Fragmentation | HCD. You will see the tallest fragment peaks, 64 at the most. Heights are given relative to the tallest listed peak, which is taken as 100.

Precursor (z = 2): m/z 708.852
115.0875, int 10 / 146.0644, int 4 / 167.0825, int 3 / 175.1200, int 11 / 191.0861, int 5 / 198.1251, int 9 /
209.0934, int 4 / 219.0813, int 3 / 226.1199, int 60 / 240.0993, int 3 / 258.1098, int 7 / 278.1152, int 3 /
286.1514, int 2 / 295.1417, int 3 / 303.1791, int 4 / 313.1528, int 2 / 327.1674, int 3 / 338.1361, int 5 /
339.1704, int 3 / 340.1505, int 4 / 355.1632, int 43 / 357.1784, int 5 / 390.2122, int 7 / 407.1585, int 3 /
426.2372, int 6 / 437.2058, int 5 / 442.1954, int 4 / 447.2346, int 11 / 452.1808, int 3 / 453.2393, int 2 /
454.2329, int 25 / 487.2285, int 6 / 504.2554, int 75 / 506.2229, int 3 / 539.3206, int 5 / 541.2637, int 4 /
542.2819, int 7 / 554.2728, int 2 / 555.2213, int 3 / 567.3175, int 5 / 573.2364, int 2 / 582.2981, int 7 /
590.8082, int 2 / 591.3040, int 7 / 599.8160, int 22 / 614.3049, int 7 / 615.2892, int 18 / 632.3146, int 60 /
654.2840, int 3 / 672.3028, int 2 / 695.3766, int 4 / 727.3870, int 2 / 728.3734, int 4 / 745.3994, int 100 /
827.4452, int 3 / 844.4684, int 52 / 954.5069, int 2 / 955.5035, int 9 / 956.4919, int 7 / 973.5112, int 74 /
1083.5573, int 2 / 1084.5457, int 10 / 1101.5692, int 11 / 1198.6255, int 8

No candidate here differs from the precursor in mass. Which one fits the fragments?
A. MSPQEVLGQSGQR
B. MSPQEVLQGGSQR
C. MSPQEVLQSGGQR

Option B. Counting the matched b and y ions gives 13 for A, 15 for B and 13 for C.

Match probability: 99%
Matched peaks:
175.1200: y1
191.0861: a2
198.1251: int PQ-CO
219.0813: b2
226.1199: int PQ
240.0993: int QE-H2O
258.1098: int QE
286.1514: y2-NH3
295.1417: int SPQ-H2O
303.1791: y2
313.1528: int SPQ
339.1704: int QEV-H2O
355.1632: int PQE
357.1784: int QEV
390.2122: y3
442.1954: int SPQE
447.2346: y4
454.2329: int PQEV
487.2285: y5-NH3
504.2554: y5
542.2819: y10-H2O++
555.2213: b5-H2O
567.3175: int PQEVL
573.2364: b5
590.8082: y11-H2O++
591.3040: y11-NH3++
599.8160: y11++
614.3049: y6-H2O
615.2892: y6-NH3
632.3146: y6
672.3028: b6
695.3766: int PQEVLQ
727.3870: y7-H2O
728.3734: y7-NH3
745.3994: y7
827.4452: y8-NH3
844.4684: y8
955.5035: y9-H2O
956.4919: y9-NH3
973.5112: y9
1083.5573: y10-H2O
1084.5457: y10-NH3
1101.5692: y10
1198.6255: y11